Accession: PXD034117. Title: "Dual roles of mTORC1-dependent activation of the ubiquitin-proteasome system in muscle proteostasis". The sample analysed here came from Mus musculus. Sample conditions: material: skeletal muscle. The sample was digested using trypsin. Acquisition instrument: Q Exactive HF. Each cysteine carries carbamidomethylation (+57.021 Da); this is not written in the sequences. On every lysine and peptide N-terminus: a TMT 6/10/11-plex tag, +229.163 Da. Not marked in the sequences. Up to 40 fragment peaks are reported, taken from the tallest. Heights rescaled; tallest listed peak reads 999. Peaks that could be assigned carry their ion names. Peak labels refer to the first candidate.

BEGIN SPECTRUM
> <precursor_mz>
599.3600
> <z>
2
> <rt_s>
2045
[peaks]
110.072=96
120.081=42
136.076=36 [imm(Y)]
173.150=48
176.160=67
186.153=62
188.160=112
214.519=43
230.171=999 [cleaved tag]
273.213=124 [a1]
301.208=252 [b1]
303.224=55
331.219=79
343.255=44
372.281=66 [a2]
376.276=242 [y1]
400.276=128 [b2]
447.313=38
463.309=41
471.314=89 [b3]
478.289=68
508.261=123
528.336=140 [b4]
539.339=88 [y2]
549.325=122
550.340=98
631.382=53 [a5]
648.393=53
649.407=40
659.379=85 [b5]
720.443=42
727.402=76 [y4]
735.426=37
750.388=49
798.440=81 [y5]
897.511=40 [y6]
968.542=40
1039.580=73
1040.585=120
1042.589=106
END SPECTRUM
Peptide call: AVAGMYK
Confidence in the match: 0.99
Calculated mass: 1196.6993 Da; Mass error: +5.1 ppm; Matched intensity: 60%; Bond coverage: 6 of 6; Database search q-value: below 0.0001; From protein: Protein PRRC1 (Prrc1, Q3UPH1); Location: 429-435; Organism: Mus musculus; Precursor neutral mass: 1196.705 Da